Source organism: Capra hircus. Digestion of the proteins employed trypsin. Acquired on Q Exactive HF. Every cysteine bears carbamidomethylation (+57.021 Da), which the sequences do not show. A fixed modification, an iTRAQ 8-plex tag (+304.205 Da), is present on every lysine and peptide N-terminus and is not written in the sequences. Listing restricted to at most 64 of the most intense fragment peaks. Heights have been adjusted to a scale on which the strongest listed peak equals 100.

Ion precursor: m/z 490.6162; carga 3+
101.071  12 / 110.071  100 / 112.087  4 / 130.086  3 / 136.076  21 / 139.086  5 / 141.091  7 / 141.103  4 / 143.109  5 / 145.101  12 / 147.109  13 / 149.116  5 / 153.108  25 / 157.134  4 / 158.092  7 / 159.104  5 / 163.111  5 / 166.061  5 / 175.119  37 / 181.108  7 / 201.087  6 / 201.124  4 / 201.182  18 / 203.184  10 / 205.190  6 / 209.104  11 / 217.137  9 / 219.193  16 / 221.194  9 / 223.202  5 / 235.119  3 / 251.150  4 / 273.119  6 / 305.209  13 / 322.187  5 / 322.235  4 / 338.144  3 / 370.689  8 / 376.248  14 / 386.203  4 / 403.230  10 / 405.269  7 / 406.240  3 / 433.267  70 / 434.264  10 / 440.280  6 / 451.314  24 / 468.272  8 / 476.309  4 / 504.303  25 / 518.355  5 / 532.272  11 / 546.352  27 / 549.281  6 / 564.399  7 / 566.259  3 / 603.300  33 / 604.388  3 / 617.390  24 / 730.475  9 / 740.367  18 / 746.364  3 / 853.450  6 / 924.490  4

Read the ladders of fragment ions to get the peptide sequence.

The precursor sits at m/z 490.6162 with charge 3+, so the neutral mass is 1468.827 Da.

y ions read from the C-terminal end; the starting point is water plus a proton (19.018):
y1 175.119: +156.101 = R
y3 403.230: +228.111 = maybe D + L/I, or E + V, or M + P; order not shown
y4 532.272: +129.042 = E
y5 603.300: +71.028 = A
y6 740.367: +137.067 = H
y7 853.450: +113.083 = L/I
y8 924.490: +71.040 = A
The whole peptide (MH+) lies 545.34 above the last y ion, matching maybe L/I + Q, after taking off the terminal +304.21; order not shown

b ions in order from the N-terminus, measured from a proton (1.007):
b1 433.267: +432.260 = Q with the terminal +304.21
b2 546.352: +113.085 = L/I
b3 617.390: +71.038 = A
b4 730.475: +113.085 = L/I

Together the steps give QLALHAE{228.111}R, with each open stretch written as its mass. Mass does not tell L from I, so L stands for either.

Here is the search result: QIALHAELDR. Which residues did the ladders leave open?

LD accounts for the 228.111 gap (calc. 228.111).
Its calculated mass is 1468.830 Da, and the precursor gives 1468.827.

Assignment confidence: near certain
Marked peaks: 101.071 is immonium Q; 110.071 is immonium H; 112.087 is immonium R-NH3; 158.092 is y1-NH3; 175.119 is y1; 181.108 is internal HA-CO; 201.087 is internal AE; 209.104 is internal HA; 251.150 is internal LH; 273.119 is y2-NH3; 305.209 is tag ion; 322.187 is internal ALH; 338.144 is internal HAE; 370.689 is y6²⁺; 386.203 is y3-NH3; 403.230 is y3; 405.269 is a1; 433.267 is b1; 434.264 is b5²⁺; 518.355 is a2; 532.272 is y4; 546.352 is b2; 603.300 is y5; 617.390 is b3; 730.475 is b4; 740.367 is y6; 853.450 is y7; 924.490 is y8